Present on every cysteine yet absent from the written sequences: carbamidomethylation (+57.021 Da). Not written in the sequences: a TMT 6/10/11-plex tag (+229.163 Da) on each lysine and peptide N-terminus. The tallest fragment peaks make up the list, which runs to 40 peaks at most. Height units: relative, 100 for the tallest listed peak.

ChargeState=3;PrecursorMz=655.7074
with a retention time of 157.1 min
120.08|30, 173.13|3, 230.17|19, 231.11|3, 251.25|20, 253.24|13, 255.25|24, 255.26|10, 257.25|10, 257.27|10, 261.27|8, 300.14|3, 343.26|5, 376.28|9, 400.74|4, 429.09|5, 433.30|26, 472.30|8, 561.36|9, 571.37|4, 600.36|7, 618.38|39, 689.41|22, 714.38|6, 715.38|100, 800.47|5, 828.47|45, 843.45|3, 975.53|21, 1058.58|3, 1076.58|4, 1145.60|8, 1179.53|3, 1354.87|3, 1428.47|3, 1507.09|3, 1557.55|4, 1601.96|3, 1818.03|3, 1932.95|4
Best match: LEQDIFTSLAGQGK
Confidence: secure
Modified residues: only the fixed ones | Chemical formula: C82[13C]8H147N19[15N]2O27 | Calculated mass: 1964.0984 Da | Taxon: Cyprinodon variegatus | Residues whose order the peaks leave open: S8-L9
Peak annotations: {"y1": 376.28, "y2": 433.30, "y3": 561.36, "y4": 618.38, "y5": 689.41, "b1": 343.26, "b2": 472.30, "b3": 600.36, "b4": 715.38, "b5": 828.47, "b6": 975.53, "b7": 1076.58, "b7-H2O": 1058.58, "b8-H2O": 1145.60, "a5": 800.47, "imm(F)": 120.08, "tag ion": 230.17}

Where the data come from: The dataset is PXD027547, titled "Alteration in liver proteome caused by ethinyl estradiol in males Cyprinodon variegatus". The sample material stems from Cyprinodon variegatus. The proteins were cleaved with trypsin. Instrument for these spectra: LTQ Orbitrap Elite.